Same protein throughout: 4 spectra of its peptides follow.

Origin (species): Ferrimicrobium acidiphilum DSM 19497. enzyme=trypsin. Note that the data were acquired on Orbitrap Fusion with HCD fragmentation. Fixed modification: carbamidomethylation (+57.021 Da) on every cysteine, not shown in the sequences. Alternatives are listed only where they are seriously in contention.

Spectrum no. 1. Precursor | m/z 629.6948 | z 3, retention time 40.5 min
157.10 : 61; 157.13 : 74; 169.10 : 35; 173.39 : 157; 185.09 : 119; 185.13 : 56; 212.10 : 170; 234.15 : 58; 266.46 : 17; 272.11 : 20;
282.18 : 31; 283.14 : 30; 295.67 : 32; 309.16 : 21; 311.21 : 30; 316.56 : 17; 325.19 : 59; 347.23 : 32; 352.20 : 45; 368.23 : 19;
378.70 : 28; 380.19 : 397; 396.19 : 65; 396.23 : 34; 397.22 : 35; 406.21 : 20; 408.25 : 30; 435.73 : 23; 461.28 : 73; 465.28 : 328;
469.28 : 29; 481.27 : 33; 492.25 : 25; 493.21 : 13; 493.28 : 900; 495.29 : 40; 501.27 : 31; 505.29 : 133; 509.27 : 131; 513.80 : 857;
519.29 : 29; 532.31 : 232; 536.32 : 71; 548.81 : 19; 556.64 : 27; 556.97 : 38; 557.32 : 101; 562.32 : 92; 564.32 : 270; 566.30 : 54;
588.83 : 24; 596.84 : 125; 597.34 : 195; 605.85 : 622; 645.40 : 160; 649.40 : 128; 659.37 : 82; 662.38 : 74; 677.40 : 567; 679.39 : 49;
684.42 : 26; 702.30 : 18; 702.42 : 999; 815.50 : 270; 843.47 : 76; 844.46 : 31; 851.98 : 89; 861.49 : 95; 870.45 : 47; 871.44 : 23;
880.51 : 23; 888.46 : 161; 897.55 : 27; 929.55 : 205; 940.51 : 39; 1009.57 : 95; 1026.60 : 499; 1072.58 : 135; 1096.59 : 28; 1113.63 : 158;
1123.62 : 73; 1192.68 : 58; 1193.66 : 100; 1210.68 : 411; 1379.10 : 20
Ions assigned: y(2) 234.15; y(3) 347.23; y(4) 461.28; y(5) 532.31; y(6) 645.40; y(7) 702.42; y(8) 815.50; y(8)++ 408.25; y(9) 929.55; y(10) 1026.60; y(10)++ 513.80; y(11) 1113.63; y(11)++ 557.32; y(12) 1210.68; y(12)++ 605.85; y(13)++ 662.38; y(18)++ 851.98; b(2) 185.13; b(3) 282.18; b(6) 493.28; b(7) 564.32; b(8) 677.40; b(10) 861.49; b(12) 1072.58; y(10)-NH3 1009.57; y(10)-NH3++ 505.29; y(11)-NH3++ 548.81; y(12)-H2O 1192.68; y(12)-NH3 1193.66; y(12)-H2O++ 596.84; y(12)-NH3++ 597.34; b(10)-H2O 843.47; a(2) 157.13; a(6) 465.28; a(7) 536.32; int PS-CO 157.10; int AP 169.10; int PS 185.09; int PN 212.10; int APGG 283.14; int PGGP 309.16; int PNL 325.19; int PGGPA 380.19; int PSPN 396.19; int PNLGL 495.29; int PSPNL 509.27
Suggested sequence: LAPGGPAIPSPNLGLANLSK
Estimated probability: 0.99

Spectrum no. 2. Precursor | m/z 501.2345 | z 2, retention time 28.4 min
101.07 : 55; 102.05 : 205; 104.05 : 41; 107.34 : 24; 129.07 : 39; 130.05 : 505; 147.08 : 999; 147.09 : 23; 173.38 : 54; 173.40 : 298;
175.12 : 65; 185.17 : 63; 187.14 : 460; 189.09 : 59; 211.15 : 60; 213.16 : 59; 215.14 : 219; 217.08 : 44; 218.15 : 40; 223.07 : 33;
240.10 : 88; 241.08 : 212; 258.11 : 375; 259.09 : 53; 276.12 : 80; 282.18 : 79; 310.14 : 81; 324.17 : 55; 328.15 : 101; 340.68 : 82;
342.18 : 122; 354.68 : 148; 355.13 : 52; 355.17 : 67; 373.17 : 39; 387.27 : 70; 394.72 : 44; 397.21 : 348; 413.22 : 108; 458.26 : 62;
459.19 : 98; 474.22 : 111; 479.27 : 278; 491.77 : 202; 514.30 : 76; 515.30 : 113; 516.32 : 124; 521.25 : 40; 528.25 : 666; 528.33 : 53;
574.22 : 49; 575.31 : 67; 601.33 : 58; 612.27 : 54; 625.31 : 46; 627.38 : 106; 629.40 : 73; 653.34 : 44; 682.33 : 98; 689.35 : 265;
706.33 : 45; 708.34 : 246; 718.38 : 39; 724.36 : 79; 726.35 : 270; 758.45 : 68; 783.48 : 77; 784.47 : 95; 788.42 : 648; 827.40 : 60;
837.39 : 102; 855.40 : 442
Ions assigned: y(1) 147.08; y(2) 276.12; y(4) 474.22; b(3) 342.18; b(4) 413.22; b(5) 528.25; b(6) 625.31; b(7) 726.35; b(8) 855.40; y(1)-H2O 129.07; y(1)-NH3 130.05; y(2)-H2O 258.11; y(2)-NH3 259.09; b(7)-H2O 708.34; b(8)-H2O 837.39; a(8) 827.40; int PL 211.15; int PLA 282.18; int PTE-H2O 310.14; int PTE 328.15; int PLAD 397.21; Imm-Q 101.07; Imm-E 102.05; Imm-M 104.05
Suggested sequence: MPLADPTEQ
Estimated probability: 0.99

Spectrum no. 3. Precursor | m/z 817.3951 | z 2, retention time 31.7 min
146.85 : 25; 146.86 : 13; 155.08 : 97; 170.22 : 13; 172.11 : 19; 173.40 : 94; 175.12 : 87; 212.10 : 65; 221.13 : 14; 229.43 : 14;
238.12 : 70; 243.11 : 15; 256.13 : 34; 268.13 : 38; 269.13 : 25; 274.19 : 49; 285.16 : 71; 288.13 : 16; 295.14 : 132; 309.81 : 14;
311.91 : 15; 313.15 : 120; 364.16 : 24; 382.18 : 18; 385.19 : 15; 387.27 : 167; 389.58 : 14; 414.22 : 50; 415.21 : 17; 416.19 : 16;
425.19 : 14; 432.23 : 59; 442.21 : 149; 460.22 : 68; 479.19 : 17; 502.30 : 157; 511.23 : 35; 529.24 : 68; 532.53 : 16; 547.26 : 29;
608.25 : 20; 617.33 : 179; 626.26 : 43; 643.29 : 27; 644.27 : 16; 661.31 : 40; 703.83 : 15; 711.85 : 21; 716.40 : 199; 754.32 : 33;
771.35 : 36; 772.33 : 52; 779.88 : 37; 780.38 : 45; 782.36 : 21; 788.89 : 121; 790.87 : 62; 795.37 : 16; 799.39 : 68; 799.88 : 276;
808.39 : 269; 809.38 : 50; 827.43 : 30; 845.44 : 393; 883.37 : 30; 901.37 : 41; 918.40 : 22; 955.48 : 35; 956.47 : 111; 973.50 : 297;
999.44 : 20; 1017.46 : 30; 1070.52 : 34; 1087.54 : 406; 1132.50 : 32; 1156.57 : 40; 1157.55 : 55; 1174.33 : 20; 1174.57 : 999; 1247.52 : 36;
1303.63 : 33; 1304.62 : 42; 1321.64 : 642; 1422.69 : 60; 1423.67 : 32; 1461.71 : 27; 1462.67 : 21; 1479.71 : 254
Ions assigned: y(1) 175.12; y(2) 274.19; y(3) 387.27; y(4) 502.30; y(5) 617.33; y(6) 716.40; y(7) 845.44; y(8) 973.50; y(9) 1087.54; y(10) 1174.57; y(11) 1321.64; y(12) 1422.69; y(12)++ 711.85; y(13) 1479.71; y(14)++ 788.89; b(2) 155.08; b(3) 212.10; b(4) 313.15; b(5) 460.22; b(9) 918.40; b(10) 1017.46; b(11) 1132.50; b(12) 1247.52; y(7)-H2O 827.43; y(7)-H2O++ 414.22; y(8)-H2O 955.48; y(8)-NH3 956.47; y(9)-NH3 1070.52; y(10)-H2O 1156.57; y(10)-NH3 1157.55; y(11)-H2O 1303.63; y(11)-NH3 1304.62; y(13)-H2O 1461.71; y(14)-H2O++ 779.88; b(4)-H2O 295.14; b(5)-H2O 442.21; b(6)-H2O 529.24; b(7)-H2O 643.29; b(7)-NH3 644.27; b(8)-H2O 771.35; b(8)-NH3 772.33; b(9)-NH3 901.37; a(4) 285.16; a(5) 432.23; precursor-H2O++ 808.39; int PGT-H2O 238.12; int NQ 243.11; int PGT 256.13; y(14)-H2O++ isotope 780.38
Suggested sequence: GPGTFSNQEVDDIVR
Estimated probability: 0.99

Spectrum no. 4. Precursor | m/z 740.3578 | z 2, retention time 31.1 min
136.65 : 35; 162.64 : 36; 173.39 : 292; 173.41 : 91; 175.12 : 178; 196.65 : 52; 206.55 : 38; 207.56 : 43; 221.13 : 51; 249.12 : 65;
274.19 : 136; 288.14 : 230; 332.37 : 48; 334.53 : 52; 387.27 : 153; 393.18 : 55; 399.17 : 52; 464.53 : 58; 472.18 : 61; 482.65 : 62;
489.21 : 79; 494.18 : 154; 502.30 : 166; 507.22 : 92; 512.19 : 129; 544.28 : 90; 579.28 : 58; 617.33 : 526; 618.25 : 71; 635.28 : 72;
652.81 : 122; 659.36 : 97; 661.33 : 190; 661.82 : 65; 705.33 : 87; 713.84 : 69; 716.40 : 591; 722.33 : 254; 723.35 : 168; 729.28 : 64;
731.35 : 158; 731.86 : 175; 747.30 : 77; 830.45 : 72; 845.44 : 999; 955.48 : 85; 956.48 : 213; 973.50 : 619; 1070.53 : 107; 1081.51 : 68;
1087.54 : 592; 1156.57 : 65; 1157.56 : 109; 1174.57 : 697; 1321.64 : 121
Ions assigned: y(1) 175.12; y(2) 274.19; y(3) 387.27; y(4) 502.30; y(5) 617.33; y(6) 716.40; y(7) 845.44; y(8) 973.50; y(9) 1087.54; y(9)++ 544.28; y(10) 1174.57; y(11) 1321.64; y(11)++ 661.33; b(4) 393.18; b(5) 507.22; b(6) 635.28; y(8)-H2O 955.48; y(8)-NH3 956.48; y(10)-H2O 1156.57; y(10)-NH3 1157.56; y(10)-NH3++ 579.28; y(11)-NH3++ 652.81; b(3)-H2O 288.14; b(5)-H2O 489.21; b(6)-NH3 618.25; b(7)-NH3 747.30; precursor-H2O++ 731.35; int TF-CO 221.13; int TF 249.12; precursor-H2O++ isotope 731.86
Suggested sequence: GTFSNQEVDDIVR
Estimated probability: 0.99

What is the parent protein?
Menaquinol-cytochrome c reductase cytochrome c subunit (qcrC, A0A0D8FWD7).

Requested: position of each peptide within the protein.
MPLADPTEQ (122-130), LAPGGPAIPSPNLGLANLSK (153-172), GPGTFSNQEVDDIVR (226-240), GTFSNQEVDDIVR (228-240).

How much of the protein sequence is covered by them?
44 of the 288 residues, or 15%.